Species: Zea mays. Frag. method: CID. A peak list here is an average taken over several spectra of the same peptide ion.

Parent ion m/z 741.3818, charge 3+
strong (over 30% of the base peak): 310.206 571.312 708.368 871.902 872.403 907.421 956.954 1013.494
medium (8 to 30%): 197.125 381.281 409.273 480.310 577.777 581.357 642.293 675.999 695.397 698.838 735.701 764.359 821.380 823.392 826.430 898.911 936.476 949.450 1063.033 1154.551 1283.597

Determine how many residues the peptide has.
Peptide length = 20 residues.

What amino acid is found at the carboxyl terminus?
Arginine [R].

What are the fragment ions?
y5	571.31
y6 +H	708.37
y7 +D	823.39
y8 +I	936.48
y10 +SM	1154.55
y10^2	577.78
y11 +E	1283.60
y11^2	642.29
y12^2 +L	698.84
y13^2 +M	764.36
y14^2 +N	821.38
y15^2 +T	871.90
y16^2 +A	907.42
y17^2 +V	956.95
y18^2 +I	1013.49
y18^3	676.00
y19^2 +V	1063.03
b2 +PV	197.13
b3 +I	310.21
b4 +V	409.27
b5 +A	480.31
b6 +T	581.36
b7 +N	695.40
b8 +M	826.43
y16-NH3^2	898.91
a4	381.28
p-NH3^3	735.70
y15^2 13C	872.40

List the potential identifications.
  PVIVATNMLESMIDHPTPTR (99%)